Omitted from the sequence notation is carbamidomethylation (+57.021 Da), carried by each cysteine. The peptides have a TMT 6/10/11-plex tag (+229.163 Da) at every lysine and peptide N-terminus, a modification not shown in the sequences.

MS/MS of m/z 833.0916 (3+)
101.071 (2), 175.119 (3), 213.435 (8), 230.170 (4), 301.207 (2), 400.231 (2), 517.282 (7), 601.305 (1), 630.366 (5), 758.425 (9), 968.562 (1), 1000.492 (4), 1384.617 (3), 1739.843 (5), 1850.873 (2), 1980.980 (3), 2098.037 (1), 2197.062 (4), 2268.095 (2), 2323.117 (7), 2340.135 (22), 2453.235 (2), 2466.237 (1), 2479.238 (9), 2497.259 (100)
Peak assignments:
ion	m/z
y1	175.12
y4	400.23
y6	601.31
y9	1000.49
y16	1739.84
y18	1980.98
y20	2197.06
b1	301.21
b3	517.28
b4	630.37
b5	758.43
b7	968.56
b17	2098.04
y13-NH3	1384.62
y17-NH3	1850.87
precursor	2497.26
imm Q	101.07
intact tag	230.17
Proposed peptide: ASEIQPLQGTNENRENSPAGR (90%)
Modifications: only the fixed ones
Elemental formula: C99[13C]4H170N33[15N]O38
Calculated monoisotopic mass: 2496.2520 Da
Error: +0.4 ppm
Share of listed intensity explained: 76%
Bond coverage: 9 of 20
Protein match: Major facilitator superfamily domain-containing protein 6 (MFSD6, Q6ZSS7)
Location: 717-737

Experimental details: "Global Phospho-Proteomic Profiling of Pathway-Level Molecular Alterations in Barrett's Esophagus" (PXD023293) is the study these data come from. This sample is of Homo sapiens origin. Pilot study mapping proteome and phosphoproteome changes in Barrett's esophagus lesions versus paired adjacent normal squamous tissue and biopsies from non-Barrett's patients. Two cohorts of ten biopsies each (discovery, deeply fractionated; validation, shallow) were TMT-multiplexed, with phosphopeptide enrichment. Conditions of this sample: material: esophageal biopsy; multiplexed: Barrett's esophagus, paired adjacent normal and non-Barrett's control biopsies. Cleaved with trypsin. Spectrometer: Q Exactive HF-X. Note that fragments of known charge are reported as if singly charged.